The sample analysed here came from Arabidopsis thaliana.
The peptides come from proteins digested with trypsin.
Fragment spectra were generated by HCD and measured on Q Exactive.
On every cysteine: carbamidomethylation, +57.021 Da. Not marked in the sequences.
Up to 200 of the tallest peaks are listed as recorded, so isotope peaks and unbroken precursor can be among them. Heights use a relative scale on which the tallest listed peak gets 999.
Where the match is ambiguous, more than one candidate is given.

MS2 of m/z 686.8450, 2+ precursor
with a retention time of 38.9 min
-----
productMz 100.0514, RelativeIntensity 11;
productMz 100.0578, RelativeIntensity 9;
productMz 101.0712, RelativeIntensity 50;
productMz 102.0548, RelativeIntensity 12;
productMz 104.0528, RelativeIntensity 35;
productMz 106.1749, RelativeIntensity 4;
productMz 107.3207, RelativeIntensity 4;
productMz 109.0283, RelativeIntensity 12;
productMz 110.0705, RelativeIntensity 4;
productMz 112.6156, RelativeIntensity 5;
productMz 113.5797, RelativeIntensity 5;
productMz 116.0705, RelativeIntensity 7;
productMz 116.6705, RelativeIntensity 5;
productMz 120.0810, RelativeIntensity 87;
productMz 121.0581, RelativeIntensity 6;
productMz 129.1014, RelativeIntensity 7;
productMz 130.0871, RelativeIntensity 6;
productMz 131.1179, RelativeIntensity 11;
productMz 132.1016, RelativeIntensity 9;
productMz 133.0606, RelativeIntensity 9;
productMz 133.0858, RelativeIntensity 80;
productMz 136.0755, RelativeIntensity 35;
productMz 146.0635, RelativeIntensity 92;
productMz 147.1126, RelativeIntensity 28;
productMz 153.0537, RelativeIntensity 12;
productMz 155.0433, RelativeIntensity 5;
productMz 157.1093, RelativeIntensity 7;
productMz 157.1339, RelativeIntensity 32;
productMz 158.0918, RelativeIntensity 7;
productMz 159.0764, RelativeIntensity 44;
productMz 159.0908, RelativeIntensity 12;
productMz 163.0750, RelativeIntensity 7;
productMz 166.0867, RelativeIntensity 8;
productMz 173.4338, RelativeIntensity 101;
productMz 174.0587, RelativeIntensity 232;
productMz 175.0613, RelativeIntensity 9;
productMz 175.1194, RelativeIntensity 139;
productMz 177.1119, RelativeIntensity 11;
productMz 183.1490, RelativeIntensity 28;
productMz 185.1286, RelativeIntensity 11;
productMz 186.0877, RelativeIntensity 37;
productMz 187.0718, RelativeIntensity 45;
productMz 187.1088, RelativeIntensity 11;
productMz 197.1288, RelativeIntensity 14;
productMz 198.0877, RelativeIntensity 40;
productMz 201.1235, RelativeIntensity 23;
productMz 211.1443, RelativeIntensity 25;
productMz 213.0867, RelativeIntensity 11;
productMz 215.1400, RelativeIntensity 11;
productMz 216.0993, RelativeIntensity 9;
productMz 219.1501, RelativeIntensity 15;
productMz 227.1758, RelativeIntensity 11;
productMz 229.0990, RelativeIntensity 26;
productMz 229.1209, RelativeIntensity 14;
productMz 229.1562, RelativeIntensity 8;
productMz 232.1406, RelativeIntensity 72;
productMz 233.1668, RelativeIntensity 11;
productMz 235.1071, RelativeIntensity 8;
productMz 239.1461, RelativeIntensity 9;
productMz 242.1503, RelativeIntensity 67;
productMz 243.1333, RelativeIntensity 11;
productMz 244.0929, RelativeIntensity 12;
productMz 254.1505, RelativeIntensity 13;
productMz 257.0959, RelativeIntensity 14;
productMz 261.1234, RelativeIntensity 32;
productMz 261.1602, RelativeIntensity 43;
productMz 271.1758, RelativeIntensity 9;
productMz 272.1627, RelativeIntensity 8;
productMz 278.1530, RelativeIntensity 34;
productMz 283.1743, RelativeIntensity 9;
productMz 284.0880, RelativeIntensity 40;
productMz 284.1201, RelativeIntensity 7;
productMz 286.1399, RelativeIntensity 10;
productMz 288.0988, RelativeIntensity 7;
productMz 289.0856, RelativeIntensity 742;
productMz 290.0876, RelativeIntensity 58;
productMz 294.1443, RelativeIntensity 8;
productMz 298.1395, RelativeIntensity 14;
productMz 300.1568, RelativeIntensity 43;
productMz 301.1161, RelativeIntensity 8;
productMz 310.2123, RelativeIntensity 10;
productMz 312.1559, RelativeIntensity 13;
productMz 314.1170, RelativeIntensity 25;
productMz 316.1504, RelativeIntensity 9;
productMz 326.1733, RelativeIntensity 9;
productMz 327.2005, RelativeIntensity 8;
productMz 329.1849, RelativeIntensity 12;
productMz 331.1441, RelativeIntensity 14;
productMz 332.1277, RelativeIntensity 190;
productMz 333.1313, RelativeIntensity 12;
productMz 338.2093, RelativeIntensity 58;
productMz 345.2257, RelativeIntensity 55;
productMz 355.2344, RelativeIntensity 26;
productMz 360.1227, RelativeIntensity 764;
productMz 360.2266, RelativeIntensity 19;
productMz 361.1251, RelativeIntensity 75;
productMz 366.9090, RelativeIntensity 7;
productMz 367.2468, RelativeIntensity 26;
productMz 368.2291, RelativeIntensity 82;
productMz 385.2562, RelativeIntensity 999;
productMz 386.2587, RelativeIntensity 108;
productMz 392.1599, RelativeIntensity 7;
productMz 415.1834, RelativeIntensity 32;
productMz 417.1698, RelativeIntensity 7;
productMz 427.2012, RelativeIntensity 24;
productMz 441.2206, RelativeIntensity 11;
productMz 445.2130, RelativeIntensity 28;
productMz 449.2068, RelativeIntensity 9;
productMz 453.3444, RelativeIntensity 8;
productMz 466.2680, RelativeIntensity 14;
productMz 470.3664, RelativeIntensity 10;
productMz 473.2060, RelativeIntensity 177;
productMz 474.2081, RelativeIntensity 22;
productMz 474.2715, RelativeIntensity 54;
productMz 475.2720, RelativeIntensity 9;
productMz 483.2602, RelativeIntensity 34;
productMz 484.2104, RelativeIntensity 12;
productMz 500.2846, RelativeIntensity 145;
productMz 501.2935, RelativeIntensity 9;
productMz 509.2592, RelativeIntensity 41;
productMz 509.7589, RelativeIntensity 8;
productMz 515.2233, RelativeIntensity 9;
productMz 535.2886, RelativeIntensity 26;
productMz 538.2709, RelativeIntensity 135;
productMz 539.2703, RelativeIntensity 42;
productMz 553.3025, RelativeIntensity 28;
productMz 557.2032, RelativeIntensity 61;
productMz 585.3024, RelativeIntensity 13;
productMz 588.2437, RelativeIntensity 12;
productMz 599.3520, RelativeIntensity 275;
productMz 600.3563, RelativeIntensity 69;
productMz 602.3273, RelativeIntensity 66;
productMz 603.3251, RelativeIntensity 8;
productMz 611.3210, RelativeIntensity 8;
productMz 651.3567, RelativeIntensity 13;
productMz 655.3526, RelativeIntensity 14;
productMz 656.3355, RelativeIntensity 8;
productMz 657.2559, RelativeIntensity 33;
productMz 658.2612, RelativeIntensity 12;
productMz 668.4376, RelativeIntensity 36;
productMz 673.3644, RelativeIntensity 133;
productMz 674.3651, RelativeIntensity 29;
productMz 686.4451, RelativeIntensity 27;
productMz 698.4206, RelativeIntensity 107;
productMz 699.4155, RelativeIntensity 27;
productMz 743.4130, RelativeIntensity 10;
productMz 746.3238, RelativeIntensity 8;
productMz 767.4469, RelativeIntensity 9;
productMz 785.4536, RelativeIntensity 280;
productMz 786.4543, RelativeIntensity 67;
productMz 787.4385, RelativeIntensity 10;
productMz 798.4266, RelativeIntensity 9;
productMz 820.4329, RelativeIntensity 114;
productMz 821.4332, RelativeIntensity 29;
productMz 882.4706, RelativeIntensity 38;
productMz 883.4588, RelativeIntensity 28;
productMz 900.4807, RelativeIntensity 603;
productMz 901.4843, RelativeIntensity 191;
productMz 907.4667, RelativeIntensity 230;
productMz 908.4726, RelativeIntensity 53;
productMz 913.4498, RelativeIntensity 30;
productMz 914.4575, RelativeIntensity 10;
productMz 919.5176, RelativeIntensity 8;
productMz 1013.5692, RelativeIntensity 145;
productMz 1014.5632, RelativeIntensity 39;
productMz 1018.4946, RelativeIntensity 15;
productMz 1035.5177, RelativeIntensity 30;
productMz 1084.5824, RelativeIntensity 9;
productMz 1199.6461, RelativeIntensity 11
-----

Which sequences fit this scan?
(+42.01)-MDAIDSVVDPLR (0.99)

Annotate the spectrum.
imm(M) (104.05), a1 (146.06), y1-H2O (157.11), int AI-CO (157.13), y1-NH3 (158.09), int DA-CO (159.08), b1 (174.06), b1 isotope (175.06), y1 (175.12), int PL-CO (183.15), int AI (185.13), int DA (187.07), int SV (187.11), int ID-CO (201.12), int PL (211.14), int DP (213.09), int ID (229.12), y2-NH3 (271.18), b2 (289.09), b2 isotope (290.09), int IDS-H2O (298.14), int DAI (300.16), int VDP (312.16), int IDS (316.15), int DPL (326.17), a3 (332.13), a3 isotope (333.13), b3 (360.12), b3 isotope (361.13), y3-H2O (367.25), y3-NH3 (368.23), y3 (385.26), y3 isotope (386.26), int DAID (415.18), a4 (445.21), b4 (473.21), b4 isotope (474.21), y4-NH3 (483.26), y4 (500.28), y5 (599.35), y5 isotope (600.36), b6-H2O (657.26), b6-H2O isotope (658.26), y6 (698.42), y7-H2O (767.45), y7 (785.45), y7 isotope (786.45), y8-H2O (882.47), y8-NH3 (883.46), y8 (900.48), y8 isotope (901.48), y9 (1013.57)

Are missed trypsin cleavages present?
No missed cleavages.

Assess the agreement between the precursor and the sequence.
Error in ppm: +3.7 (calculated m/z 686.8425).

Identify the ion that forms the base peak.
The annotation at m/z 385.2562 is y3, which stands for the last 3 residues (PLR), charge 1+.